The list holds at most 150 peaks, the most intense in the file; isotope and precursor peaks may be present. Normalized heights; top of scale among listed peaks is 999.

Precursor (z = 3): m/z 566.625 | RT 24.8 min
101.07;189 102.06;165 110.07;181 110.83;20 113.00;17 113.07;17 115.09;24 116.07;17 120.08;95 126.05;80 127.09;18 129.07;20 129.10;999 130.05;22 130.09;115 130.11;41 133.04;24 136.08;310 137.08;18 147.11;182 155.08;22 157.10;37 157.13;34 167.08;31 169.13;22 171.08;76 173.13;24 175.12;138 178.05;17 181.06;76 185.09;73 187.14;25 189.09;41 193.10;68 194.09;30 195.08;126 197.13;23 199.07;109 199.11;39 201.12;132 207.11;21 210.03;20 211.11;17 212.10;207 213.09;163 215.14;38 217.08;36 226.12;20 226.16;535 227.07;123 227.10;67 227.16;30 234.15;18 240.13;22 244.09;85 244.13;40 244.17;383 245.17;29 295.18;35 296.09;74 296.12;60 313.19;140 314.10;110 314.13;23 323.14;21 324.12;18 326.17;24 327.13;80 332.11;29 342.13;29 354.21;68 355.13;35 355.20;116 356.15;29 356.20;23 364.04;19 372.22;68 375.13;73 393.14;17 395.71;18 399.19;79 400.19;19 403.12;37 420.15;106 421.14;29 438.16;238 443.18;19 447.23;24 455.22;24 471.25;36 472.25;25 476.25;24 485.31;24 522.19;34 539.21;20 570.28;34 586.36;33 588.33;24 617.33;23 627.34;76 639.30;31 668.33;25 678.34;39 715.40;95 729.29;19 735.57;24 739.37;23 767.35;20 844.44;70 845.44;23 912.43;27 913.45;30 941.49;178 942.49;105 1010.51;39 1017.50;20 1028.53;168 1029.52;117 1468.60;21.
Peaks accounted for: 147.11: y1, 244.17: y2, 372.22: y3, 485.31: y4, 586.36: y5, 715.40: y6, 844.44: y7, 941.49: y8, 471.25: y8²⁺, 1028.53: y9, 627.34: y11²⁺, 217.08: b2, 332.11: b3, 129.10: y1-H2O, 130.09: y1-NH3, 226.16: y2-H2O, 354.21: y3-H2O, 355.20: y3-NH3, 1010.51: y9-H2O, 199.07: b2-H2O, 314.10: b3-H2O, 739.37: b7-H2O, 102.06: a1, 189.09: a2, 295.18: PKS-H2O internal, 296.12: SPE-H2O internal, 313.19: PKS internal, 314.13: SPE internal, 326.17: DIP internal, 356.15: PEE internal, 443.18: SPEE internal, 570.28: PEETI internal, 101.07: Q immonium, 130.11: y1-H2O iso1, 227.16: y2-H2O iso1, 245.17: y2 iso1, 356.20: y3-NH3 iso1, 845.44: y7 iso1, 942.49: y8 iso1
Best hit: ESDIPKSPEETIQPK
Estimated confidence: high
Close rivals: none close
Molecular formula: C73H120N18O28
Cleavages seen: 12 of 14
Organism: Homo sapiens
Measured neutral mass: 1696.853 Da
Stretches of unproven order: E1-S2, P5-K6

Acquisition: The specimen is from Homo sapiens. Recorded for this sample: material: ejaculated spermatozoa. Digestion of the proteins employed trypsin. The spectra were recorded with HCD fragmentation.